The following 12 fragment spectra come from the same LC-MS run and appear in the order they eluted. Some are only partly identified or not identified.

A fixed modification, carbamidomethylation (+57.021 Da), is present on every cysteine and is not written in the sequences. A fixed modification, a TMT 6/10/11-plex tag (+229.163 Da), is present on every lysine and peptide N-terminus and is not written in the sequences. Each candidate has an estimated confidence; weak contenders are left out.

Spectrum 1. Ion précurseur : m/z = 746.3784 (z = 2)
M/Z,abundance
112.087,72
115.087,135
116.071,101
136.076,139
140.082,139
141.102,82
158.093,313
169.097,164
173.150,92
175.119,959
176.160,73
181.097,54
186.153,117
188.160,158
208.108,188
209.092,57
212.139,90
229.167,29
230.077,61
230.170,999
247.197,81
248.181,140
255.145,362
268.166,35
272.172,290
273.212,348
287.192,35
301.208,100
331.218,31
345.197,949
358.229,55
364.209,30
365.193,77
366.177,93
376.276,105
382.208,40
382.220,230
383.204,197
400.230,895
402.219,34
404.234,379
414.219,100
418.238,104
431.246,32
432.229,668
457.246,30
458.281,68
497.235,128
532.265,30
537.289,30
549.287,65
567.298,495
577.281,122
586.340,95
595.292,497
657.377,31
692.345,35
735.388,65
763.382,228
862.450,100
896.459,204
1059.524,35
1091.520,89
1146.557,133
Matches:
1. DSYPAVNDQPR picked at isotope +1 [confident]
Modifications: only the fixed ones
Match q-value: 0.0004
Order taken from the database: N7-D8
Ion assignments:
112.09: imm(R-NH3)
136.08: imm(Y)
141.10: int(PA-CO)
158.09: y1-NH3
169.10: int(PA)
175.12: y1
230.08: int(ND)
230.17: cleaved tag
255.15: y2-NH3
268.17: int(PAV)
272.17: y2
345.20: b1
382.21: int(PAVN)
382.22: y3-H2O
383.20: y3-NH3
400.23: y3
404.23: a2
414.22: b2-H2O
432.23: b2
497.24: int(PAVND)
567.30: a3
577.28: b3-H2O
595.29: b3
692.35: b4
735.39: a5
763.38: b5
862.45: b6
896.46: y8
1059.52: y9
1091.52: b8
1146.56: y10

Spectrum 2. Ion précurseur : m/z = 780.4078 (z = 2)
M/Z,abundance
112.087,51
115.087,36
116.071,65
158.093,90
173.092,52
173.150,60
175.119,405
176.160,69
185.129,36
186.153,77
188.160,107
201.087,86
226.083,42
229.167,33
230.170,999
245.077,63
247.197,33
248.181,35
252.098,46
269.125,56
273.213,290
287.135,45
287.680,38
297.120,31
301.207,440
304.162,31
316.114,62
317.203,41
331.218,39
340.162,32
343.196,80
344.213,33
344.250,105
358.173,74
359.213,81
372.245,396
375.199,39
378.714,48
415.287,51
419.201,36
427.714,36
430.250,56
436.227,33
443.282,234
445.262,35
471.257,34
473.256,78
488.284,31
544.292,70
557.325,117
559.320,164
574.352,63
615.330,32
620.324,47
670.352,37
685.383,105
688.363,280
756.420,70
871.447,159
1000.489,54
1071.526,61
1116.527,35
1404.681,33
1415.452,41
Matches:
1. AAANQADEALAER picked at isotope +1 [confident]
Modifications: only the fixed ones
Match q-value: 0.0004
Order taken from the database: none
Ion assignments:
112.09: imm(R-NH3)
158.09: y1-NH3
173.09: int(EA-CO)
175.12: y1
185.13: int(AL)
201.09: int(EA)
230.17: cleaved tag
245.08: int(DE)
273.21: a1
287.14: y2-NH3
301.21: b1
304.16: y2
316.11: int(ADE)
344.25: a2
358.17: y3-NH3
372.25: b2
375.20: y3
415.29: a3
443.28: b3
471.26: y4-NH3
488.28: y4
557.33: b4
559.32: y5
670.35: y6-H2O
685.38: b5
688.36: y6
756.42: b6
871.45: b7
1000.49: b8
1071.53: b9
1116.53: y10

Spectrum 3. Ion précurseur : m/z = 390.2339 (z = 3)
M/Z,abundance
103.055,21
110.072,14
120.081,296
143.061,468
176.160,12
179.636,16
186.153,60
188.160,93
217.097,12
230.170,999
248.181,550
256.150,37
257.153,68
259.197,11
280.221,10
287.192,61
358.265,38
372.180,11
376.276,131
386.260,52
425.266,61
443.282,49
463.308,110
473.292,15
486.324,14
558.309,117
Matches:
1. GVGDFSK picked at isotope +1 [confident]
Modifications: only the fixed ones
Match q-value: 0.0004
Order taken from the database: none
Ion assignments:
120.08: imm(F)
230.17: cleaved tag
259.20: a1
287.19: b1
358.27: a2
376.28: y1
386.26: b2
443.28: b3
463.31: y2
558.31: b4

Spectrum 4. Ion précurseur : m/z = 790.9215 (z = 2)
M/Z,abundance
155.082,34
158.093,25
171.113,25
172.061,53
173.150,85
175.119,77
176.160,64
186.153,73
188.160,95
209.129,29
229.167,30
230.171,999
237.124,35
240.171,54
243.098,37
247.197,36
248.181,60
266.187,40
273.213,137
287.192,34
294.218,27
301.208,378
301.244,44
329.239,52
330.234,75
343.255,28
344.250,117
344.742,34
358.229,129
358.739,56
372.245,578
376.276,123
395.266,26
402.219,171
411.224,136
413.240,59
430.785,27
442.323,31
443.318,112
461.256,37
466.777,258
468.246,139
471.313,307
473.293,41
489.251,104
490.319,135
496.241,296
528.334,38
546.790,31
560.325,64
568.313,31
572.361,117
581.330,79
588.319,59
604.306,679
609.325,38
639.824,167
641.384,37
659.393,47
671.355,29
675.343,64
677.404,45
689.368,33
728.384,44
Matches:
1. GDSVTWTN[Deamidated]NK [fairly confident]
Modifications: deamidation on N8
Error: +2.3 ppm
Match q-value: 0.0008
Order taken from the database: W6-N8
Ion assignments:
230.17: cleaved tag
287.19: b1
376.28: y1
402.22: b2
461.26: a3
473.29: y2-NH3
489.25: b3
490.32: y2
560.33: a4
588.32: b4
671.36: b5-H2O
689.37: b5

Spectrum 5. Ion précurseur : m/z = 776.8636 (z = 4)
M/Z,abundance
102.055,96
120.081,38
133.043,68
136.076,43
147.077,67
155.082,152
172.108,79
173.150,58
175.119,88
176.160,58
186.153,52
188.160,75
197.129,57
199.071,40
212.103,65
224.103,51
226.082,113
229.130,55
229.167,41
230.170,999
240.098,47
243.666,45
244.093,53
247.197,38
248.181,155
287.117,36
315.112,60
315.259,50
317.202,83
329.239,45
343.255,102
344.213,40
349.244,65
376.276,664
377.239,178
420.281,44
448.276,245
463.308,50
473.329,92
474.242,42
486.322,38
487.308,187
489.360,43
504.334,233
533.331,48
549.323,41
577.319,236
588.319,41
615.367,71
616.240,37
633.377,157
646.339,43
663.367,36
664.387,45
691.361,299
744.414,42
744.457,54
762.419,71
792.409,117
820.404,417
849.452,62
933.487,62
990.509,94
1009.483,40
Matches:
1. FAENELGPGCSVDLM[Oxidation]DNCSEEQK picked at isotope +1 [leaning]
2. FAENELGP[Oxidation]GCSVDLMDNCSEEQK picked at isotope +1 [doubtful]
Localization is not certain.
Ion assignments for the leading candidate:
102.06: imm(E)
120.08: imm(F)
133.04: imm(C(cam))
155.08: int(GP)
212.10: int(GPG)
226.08: int(EN-H2O)
230.17: cleaved tag
244.09: int(EN)
315.11: int(PGC)
349.24: a1
376.28: y1
377.24: b1
420.28: a2
448.28: b2
486.32: y2-H2O
487.31: y2-NH3
504.33: y2
549.32: a3
577.32: b3
615.37: y3-H2O
616.24: int(PGCSVD)
633.38: y3
663.37: a4
691.36: b4
744.41: y4-H2O
762.42: y4
792.41: a5
820.40: b5
849.45: y5
933.49: b6
990.51: b7
1009.48: y6

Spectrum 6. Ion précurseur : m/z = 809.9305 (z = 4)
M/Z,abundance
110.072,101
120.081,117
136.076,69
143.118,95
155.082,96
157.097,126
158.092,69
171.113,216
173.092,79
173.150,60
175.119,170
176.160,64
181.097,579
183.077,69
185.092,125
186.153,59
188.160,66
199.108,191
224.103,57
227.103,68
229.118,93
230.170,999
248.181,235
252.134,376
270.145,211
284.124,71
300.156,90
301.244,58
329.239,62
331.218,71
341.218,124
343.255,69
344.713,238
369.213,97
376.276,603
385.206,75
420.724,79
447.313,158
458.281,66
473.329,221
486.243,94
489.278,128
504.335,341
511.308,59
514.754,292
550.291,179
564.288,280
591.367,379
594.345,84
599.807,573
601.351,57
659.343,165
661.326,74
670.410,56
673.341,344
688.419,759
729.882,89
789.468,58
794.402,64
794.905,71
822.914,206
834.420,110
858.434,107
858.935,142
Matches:
1. TYM[Oxidation]QEHGVAFIEGAVPTAVEATPSGAK picked at isotope +1 [leaning]
Ion assignments:
110.07: imm(H)
120.08: imm(F)
136.08: imm(Y)
230.17: cleaved tag
252.13: int(PTA-H2O)
270.15: int(PTA)
300.16: int(IEG)
331.22: b1
344.71: y5²⁺
369.21: int(AVPT)
376.28: y1
447.31: y2
504.34: y3
591.37: y4
670.41: y5-H2O
688.42: y5
789.47: y6
834.42: b5-CH4SO

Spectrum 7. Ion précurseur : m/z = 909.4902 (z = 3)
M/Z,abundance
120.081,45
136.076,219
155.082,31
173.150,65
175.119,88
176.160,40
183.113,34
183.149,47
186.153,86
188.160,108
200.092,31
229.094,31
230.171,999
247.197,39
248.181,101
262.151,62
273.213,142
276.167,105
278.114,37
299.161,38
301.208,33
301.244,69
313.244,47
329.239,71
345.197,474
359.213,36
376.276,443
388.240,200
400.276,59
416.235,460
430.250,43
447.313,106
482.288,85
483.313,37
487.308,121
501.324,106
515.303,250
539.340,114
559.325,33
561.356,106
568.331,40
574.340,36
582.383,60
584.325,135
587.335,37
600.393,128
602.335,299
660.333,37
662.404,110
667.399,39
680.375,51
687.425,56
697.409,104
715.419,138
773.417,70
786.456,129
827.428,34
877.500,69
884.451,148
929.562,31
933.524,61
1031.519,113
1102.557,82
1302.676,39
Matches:
1. VATVYNYANNDQVNGPLTNAK picked at isotope +2 [fairly confident]
Modifications: only the fixed ones
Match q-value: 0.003
Order taken from the database: Y5-N6, Y7-N14, G15-L17
Ion assignments:
136.08: imm(Y)
230.17: cleaved tag
301.24: a1
329.24: b1
376.28: y1
400.28: b2
447.31: y2
483.31: b3-H2O
501.32: b3
561.36: y3
582.38: b4-H2O
600.39: b4
662.40: y4
877.50: b6
929.56: y7

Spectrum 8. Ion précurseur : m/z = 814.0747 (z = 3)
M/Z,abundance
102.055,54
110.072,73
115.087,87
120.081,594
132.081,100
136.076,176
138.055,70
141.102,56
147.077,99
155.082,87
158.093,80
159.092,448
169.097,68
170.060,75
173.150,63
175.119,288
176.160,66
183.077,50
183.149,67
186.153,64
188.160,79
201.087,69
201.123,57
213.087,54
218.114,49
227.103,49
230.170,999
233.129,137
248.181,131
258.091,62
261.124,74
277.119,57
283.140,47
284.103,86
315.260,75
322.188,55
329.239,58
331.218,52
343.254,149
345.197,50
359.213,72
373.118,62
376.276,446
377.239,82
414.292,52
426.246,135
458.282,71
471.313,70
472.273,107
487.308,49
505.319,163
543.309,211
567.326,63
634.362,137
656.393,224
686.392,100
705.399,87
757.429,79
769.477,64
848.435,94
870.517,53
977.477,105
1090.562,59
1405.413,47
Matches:
1. NGAALLFEPCDADSAVQQFR picked at isotope +2 [leaning]
Ion assignments:
102.06: imm(E)
120.08: imm(F)
158.09: y1-NH3
175.12: y1
230.17: cleaved tag
322.19: y2
373.12: int(PCD)
472.27: b3
543.31: b4
656.39: b5
769.48: b6

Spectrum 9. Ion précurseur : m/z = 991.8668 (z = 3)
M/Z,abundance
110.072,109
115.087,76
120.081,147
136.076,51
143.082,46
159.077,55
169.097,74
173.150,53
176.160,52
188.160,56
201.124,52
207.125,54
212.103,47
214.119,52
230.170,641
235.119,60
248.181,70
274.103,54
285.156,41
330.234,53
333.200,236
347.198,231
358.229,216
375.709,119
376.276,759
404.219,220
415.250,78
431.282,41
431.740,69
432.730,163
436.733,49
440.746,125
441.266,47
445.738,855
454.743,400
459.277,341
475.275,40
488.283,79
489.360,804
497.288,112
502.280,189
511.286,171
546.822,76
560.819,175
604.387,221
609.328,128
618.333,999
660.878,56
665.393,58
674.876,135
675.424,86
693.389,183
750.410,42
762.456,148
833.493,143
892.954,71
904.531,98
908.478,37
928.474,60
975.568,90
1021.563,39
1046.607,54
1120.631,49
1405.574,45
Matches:
1. QTPHGGTLVDLFSSDAAAAAASADIK picked at isotope +1 [confident]
Modifications: only the fixed ones
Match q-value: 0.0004
Order taken from the database: P3-H4, F12-D15
Ion assignments:
110.07: imm(H)
115.09: int(AA-CO)
120.08: imm(F)
143.08: int(AA)
159.08: int(GT)
207.13: int(PH-CO)
214.12: int(AAA)
230.17: cleaved tag
235.12: int(PH)
274.10: int(SDA)
285.16: int(AAAA)
330.23: a1
347.20: b4²⁺
358.23: b1
375.71: b5²⁺
376.28: y1
404.22: b6²⁺
431.28: a2
441.27: b2-H2O
445.74: b7-H2O²⁺
454.74: b7²⁺
459.28: b2
488.28: y8²⁺
489.36: y2
502.28: b8-H2O²⁺
511.29: b8²⁺
560.82: b9²⁺
604.39: y3
609.33: b10-H2O²⁺
618.33: b10²⁺
665.39: a4
674.88: b11²⁺
675.42: y4
693.39: b4
750.41: b5
762.46: y5
833.49: y6
892.95: b15²⁺
904.53: y7
908.48: b7
928.47: b16²⁺
975.57: y8
1021.56: b8
1046.61: y9
1120.63: b9

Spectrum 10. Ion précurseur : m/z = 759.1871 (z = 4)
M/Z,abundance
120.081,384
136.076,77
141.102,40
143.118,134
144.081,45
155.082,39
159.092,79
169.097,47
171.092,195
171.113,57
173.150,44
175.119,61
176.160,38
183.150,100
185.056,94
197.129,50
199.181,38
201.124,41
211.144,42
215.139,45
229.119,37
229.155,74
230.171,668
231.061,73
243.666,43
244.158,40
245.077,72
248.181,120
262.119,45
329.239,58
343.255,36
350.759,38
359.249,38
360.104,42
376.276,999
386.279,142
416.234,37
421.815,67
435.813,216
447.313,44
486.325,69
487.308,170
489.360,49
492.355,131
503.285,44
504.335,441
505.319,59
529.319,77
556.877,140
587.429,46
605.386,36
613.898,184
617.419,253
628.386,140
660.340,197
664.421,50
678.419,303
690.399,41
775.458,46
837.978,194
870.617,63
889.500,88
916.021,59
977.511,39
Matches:
1. KIAVIENEFGDVGIDDELLQK picked at isotope +1 [confident]
Modifications: only the fixed ones
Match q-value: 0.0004
Order taken from the database: F9-D11, V12-G13, I14-L18
Ion assignments:
120.08: imm(F)
143.12: int(AV-CO)
171.11: int(AV)
201.12: int(ID-CO)
229.12: int(ID)
230.17: cleaved tag
231.06: int(DD)
244.16: y2-NH3²⁺
245.08: int(DE)
350.76: b2²⁺
359.25: y1-NH3
360.10: int(DDE)
376.28: y1
386.28: b3²⁺
435.81: b4²⁺
486.33: y2-H2O
487.31: y2-NH3
492.36: b5²⁺
504.34: y2
556.88: b6²⁺
587.43: b1
605.39: b7-NH3²⁺
613.90: b7²⁺
617.42: y3
678.42: b8²⁺
837.98: b11²⁺
870.62: b4
916.02: b13²⁺

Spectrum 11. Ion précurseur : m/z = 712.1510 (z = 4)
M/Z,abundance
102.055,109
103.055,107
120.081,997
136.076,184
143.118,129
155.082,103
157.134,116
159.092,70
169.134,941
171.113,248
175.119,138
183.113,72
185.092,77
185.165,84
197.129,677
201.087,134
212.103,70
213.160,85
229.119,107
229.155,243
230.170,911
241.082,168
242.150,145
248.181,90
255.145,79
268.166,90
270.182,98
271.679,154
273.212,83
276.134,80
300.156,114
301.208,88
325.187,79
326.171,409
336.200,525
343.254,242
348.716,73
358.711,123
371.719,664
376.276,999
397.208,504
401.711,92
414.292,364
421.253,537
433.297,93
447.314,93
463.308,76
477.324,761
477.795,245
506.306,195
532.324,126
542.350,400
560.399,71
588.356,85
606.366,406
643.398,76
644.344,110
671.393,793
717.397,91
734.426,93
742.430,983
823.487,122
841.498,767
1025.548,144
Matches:
1. LAQEAVLGAVPVEAIEGSFQETK picked at isotope +1 [confident]
Modifications: only the fixed ones
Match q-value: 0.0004
Order taken from the database: L7-E16, G17-F19
Ion assignments:
102.06: imm(E)
120.08: imm(F)
143.12: int(AV-CO)
169.13: int(VP-CO)
171.11: int(AV)
185.17: int(VL-CO)
197.13: int(VP)
201.09: int(EA)
213.16: int(VL)
229.12: int(VE)
230.17: cleaved tag
242.15: int(LGA)
268.17: int(AVP)
270.18: int(VLG)
276.13: int(FQ)
300.16: int(EAV)
325.19: int(GAVP)
326.17: int(PVE)
343.25: b1
358.71: y4-H2O²⁺
376.28: y1
397.21: int(PVEA)
414.29: b2
477.32: y2
542.35: b3
588.36: y3-H2O
606.37: y3
643.40: a4
671.39: b4
717.40: y4-NH3
734.43: y4
742.43: b5
823.49: b6-H2O
841.50: b6
1025.55: y7

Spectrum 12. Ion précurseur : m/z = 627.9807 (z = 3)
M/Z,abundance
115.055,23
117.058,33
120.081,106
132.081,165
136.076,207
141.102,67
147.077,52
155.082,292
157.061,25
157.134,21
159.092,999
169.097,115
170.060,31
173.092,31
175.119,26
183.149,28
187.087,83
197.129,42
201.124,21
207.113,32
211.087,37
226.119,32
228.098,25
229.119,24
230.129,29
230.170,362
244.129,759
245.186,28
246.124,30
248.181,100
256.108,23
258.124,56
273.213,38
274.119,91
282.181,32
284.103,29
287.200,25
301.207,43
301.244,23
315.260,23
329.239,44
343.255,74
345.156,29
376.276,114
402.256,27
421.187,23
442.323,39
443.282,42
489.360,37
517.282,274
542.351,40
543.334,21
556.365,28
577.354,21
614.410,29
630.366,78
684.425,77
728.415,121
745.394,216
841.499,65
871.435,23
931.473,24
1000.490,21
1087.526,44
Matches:
1. ATDIDWSSWAYIPGA [confident]
Modifications: only the fixed ones
Error: +2.9 ppm
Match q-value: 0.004
Specificity: one end was not made by the enzyme
Order taken from the database: S7-I12, G14-A15
Ion assignments:
136.08: imm(Y)
147.08: y2
155.08: int(PG)
159.09: imm(W)
201.12: int(DI-CO)
226.12: y3-H2O
229.12: int(DI)
230.13: int(WA-CO)
230.17: cleaved tag
244.13: y3
246.12: int(WS-CO)
256.11: int(WS-H2O)
258.12: int(WA)
273.21: a1
274.12: int(WS)
301.21: b1
345.16: int(SWA)
402.26: b2
421.19: int(WAY)
517.28: b3
630.37: b4
745.39: b5
931.47: b6
1000.49: b7-H2O
1087.53: b8-H2O

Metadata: This one is from Emiliania huxleyi. Proteolysis was carried out with trypsin. Recorded with HCD fragmentation (instrument: Q Exactive HF).